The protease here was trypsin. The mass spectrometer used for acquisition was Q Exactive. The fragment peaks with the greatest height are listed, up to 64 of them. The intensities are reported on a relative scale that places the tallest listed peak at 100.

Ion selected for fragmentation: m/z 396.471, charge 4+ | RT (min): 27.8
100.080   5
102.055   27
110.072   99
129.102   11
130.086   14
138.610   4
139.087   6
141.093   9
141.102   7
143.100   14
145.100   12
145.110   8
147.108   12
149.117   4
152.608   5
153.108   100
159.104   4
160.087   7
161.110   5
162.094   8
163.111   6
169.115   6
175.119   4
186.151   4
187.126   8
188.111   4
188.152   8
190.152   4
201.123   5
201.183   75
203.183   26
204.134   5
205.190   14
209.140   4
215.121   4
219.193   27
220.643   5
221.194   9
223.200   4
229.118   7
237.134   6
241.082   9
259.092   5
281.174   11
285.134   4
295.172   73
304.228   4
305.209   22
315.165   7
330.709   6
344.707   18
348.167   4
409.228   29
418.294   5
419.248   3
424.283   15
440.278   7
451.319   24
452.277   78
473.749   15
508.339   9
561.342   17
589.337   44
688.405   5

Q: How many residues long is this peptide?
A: Length: 8 residues.

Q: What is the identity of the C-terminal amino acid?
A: K = lysine.

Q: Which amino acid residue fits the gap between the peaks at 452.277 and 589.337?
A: The separation is 137.060, consistent with histidine (H) at residue mass 137.059.

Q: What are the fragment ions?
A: y1 at 451.32, y2 at 508.34, b1 at 452.28, b2 at 589.34, b2++ at 295.17, b3 at 688.41, b3++ at 344.71, b4++ at 409.23, b5++ at 473.75, a1 at 424.28, a2 at 561.34, internal-VE-CO at 201.12, internal-HV-CO at 209.14, internal-VE at 229.12, internal-HV at 237.13, internal-EE-H2O at 241.08, internal-EE at 259.09, imm. E at 102.06, imm. H at 110.07, cleaved tag at 305.21

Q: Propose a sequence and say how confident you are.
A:
1. [iTRAQ8plex]-FHVEEEGK[iTRAQ8plex]: high

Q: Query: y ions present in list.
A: y1 and y2.

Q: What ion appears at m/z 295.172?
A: At m/z 295.172: b2++, corresponding to the first 2 residues (FH), charge 2+.

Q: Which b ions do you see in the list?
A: b1, b2, b3, b4 and b5.

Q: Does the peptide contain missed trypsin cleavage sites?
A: Zero missed sites.